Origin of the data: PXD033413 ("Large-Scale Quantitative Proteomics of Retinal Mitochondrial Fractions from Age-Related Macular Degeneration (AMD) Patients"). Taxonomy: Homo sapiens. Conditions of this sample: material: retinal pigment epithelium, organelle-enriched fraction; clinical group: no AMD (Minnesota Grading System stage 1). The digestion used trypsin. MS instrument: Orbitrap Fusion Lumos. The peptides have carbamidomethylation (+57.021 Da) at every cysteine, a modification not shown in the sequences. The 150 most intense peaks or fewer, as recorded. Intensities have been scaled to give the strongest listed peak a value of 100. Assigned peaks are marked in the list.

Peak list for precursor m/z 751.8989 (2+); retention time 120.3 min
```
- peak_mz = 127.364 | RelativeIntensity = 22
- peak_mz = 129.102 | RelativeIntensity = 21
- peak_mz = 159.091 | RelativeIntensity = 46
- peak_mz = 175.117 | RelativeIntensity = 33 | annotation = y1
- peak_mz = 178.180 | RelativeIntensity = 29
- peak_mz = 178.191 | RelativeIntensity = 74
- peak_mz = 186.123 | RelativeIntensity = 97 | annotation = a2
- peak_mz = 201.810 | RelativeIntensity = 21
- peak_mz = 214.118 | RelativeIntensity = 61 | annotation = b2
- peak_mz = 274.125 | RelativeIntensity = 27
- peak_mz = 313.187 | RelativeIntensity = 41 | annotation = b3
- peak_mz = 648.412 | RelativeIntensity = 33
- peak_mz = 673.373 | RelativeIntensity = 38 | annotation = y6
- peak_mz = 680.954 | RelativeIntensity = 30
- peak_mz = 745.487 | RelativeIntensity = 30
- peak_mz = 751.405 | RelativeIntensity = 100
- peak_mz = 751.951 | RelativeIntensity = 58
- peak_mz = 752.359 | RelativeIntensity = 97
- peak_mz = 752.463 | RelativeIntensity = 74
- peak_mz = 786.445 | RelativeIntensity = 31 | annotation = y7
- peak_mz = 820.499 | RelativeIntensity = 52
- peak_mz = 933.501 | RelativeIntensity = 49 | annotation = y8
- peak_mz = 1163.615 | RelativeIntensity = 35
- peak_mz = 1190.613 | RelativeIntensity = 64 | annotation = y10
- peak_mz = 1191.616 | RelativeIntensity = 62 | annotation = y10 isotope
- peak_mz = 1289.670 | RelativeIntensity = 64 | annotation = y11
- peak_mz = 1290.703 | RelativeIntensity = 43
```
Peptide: NVVEQFLQADLAR
Est. probability: 0.99
Modified residues: none | Precursor error: -3.8 ppm | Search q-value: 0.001 | Source protein: E3 ubiquitin/ISG15 ligase TRIM25 (TRIM25, Q14258) | Species: Homo sapiens | Neutral mass: 1501.783 Da | Peptide ends: one end was not made by the enzyme